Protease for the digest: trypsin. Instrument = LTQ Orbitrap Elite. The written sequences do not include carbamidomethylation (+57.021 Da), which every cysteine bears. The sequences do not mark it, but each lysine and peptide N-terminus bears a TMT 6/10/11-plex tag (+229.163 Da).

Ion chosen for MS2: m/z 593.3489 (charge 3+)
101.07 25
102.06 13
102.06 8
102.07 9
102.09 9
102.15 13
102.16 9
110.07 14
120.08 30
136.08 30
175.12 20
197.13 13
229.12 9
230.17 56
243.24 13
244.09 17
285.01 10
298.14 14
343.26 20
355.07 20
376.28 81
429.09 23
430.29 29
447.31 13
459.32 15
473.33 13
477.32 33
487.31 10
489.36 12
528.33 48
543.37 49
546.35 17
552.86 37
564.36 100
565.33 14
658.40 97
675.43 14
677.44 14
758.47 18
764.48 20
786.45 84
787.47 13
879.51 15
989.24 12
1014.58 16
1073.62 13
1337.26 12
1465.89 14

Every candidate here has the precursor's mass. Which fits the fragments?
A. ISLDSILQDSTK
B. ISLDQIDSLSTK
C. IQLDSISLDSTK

B.

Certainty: very strong, 99%
Matched peaks:
imm. Q: 101.07
internal-LD: 229.12
intact tag: 230.17
internal-DQ: 244.09
b1: 343.26
y1: 376.28
b2: 430.29
y2-H2O: 459.32
y2: 477.32
b3: 543.37
y3-H2O: 546.35
y3: 564.36
b4: 658.40
y4: 677.44
y5: 764.48
b5: 786.45
y6: 879.51
b7: 1014.58